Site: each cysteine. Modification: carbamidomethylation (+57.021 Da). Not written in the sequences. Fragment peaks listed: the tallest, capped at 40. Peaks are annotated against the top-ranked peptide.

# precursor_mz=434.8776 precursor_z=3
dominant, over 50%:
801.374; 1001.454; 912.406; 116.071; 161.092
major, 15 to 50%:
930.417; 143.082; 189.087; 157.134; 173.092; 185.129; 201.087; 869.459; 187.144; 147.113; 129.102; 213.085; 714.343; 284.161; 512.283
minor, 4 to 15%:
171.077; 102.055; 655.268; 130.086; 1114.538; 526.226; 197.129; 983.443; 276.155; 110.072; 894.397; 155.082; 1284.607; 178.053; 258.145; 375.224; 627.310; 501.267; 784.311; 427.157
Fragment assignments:
y1 147.11
y2 276.16
y3 375.22
y4 512.28
y5 627.31
y6 714.34
y7 801.37
y8 930.42
y9 1001.45
y10 1114.54
b2 189.09
y1-H2O 129.10
y1-NH3 130.09
y2-H2O 258.15
y8-H2O 912.41
y9-H2O 983.44
b2-H2O 171.08
b3-H2O 284.16
a2 161.09
internal LA-CO 157.13
internal AE-CO 173.09
internal LA 185.13
internal AE 201.09
internal SSDH 427.16
E immonium 102.06
H immonium 110.07
Potential peptides: {"STLAESSDHVEK": "99%"}
Modified residues: none
Mass error: +0.8 ppm
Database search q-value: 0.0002
Source protein: Integrator complex assembly factor BRAT1 (BRAT1, Q6PJG6)

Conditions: The analysed material came from Homo sapiens. Recorded for this sample: strain: HEK293; material: cell lysate pull-down (bound fraction); extract: nanotrap immunoprecipitation. Enzymatic digestion was performed using trypsin. These spectra were measured on Q Exactive HF. Fragment m/z values are singly charged equivalents where a charge could be assigned, and as recorded otherwise.